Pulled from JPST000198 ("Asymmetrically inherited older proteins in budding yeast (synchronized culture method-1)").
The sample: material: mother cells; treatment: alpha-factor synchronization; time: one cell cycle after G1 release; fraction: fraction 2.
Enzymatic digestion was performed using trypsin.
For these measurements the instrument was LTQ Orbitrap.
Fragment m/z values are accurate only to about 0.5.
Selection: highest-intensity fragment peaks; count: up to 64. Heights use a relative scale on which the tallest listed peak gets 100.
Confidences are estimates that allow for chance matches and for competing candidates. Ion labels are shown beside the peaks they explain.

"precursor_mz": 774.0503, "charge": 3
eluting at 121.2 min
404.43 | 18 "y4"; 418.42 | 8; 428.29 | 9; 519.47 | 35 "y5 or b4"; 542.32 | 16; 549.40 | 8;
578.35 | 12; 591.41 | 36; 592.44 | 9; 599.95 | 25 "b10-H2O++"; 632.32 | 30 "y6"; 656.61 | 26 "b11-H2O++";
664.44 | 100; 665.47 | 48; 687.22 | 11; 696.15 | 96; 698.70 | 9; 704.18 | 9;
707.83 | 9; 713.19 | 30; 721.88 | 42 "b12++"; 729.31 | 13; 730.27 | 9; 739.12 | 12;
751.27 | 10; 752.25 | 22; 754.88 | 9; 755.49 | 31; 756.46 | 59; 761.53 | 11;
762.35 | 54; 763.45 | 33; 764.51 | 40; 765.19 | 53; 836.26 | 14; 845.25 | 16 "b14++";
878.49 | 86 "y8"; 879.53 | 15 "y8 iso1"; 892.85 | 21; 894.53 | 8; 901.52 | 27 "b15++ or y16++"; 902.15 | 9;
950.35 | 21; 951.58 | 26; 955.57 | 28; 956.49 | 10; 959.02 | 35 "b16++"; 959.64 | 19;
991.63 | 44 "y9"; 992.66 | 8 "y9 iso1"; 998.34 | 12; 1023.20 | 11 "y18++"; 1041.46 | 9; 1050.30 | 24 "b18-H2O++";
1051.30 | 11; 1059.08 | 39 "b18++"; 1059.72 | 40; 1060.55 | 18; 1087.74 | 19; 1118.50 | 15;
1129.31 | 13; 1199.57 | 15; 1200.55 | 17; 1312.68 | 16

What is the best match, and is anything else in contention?
1. QFDKPQLEDDLLDMIDSLGK, 99%

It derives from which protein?
Family of serine hydrolases 3 (FSH3, Q99369), residues 246 to 265.

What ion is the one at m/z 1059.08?
The identity of the m/z 1059.08 peak is b18++: the first 18 residues (QFDKPQLEDDLLDMIDSL), charge 2+.

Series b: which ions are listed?
b12, b14, b16 and b18.